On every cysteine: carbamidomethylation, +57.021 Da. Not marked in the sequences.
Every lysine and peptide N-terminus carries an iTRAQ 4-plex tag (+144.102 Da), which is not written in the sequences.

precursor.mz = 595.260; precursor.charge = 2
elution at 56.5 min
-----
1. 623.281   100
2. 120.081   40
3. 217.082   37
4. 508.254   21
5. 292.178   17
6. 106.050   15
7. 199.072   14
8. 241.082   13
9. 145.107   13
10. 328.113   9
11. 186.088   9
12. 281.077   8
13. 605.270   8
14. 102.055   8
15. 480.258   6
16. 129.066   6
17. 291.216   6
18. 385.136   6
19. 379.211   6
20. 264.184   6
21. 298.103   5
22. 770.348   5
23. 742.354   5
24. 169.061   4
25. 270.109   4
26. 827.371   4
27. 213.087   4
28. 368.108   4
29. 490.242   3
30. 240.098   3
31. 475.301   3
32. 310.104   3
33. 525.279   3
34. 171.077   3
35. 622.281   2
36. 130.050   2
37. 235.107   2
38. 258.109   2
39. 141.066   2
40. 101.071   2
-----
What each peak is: 106.050 [y1 +S]; 292.178 [b1 +F]; 379.211 [b2 +S]; 508.254 [b3 +E]; 623.281 [b4 +D]; 770.348 [b5 +F]; 827.371 [b6 +G]; 217.082 [y2-H2O]; 490.242 [b3-H2O]; 605.270 [b4-H2O]; 264.184 [a1]; 480.258 [a3]; 742.354 [a5]; 186.088 [internal GQ]; 240.098 [internal QE-H2O]; 258.109 [internal QE]; 101.071 [imm. Q]; 102.055 [imm. E]; 120.081 [imm. F]
ID: FSEDFGQES
Reliability: almost certain
Modifications: only the fixed ones; Molecular formula: C49[13C]3H72N11[15N]O20; Monoisotopic mass: 1188.5057 Da; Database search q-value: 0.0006; Source protein: Vacuolar protein sorting-associated protein 4A (VPS4A, Q9UN37); Position in protein: 429-437; Neutral mass: 1188.505 Da; Order not shown by the fragments: Q7-E8

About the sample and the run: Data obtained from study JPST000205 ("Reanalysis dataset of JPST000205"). Sample origin: Homo sapiens. Experimental condition: strain: HCT116; material: cells; health: colorectal cancer; itraq mix: metastatic clone (116, 117) vs non-metastatic parent clone (114, 115). Cleaved with trypsin. These spectra were measured on LTQ Orbitrap Velos.